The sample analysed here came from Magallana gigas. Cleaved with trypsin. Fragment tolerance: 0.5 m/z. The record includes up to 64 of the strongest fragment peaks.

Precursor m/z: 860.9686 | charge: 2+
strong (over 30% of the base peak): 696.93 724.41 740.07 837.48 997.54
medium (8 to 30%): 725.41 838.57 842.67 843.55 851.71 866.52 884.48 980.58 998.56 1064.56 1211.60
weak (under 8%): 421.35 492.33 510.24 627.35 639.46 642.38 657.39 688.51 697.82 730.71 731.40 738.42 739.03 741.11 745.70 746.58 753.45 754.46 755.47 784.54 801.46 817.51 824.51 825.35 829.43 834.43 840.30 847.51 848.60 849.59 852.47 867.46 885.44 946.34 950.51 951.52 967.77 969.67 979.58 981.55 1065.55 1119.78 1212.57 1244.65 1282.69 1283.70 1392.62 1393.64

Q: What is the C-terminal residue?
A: Arginine, R.

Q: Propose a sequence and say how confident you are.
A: ELPVAFNLLPSTTYR
P(correct): 99%

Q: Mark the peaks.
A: y5+ (627.35), y6+ (724.41), y7+ (837.48), y8+ (950.51), y9+ (1064.56), y10+ (1211.60), y13++ (740.07), b5+ (510.24), b6+ (657.39), b8+ (884.48), b9+ (997.54), b5-H2O+ (492.33), b6-H2O+ (639.46), b7-H2O+ (753.45), b7-NH3+ (754.46), b8-H2O+ (866.52), b9-H2O+ (979.58), b9-NH3+ (980.58), parent-H2O++ (851.71), y6+ isotope (725.41), y7+ isotope (838.57), b8+ isotope (885.44), y8+ isotope (951.52), b9-NH3+ isotope (981.55), b9+ isotope (998.56), y9+ isotope (1065.55), y10+ isotope (1212.57)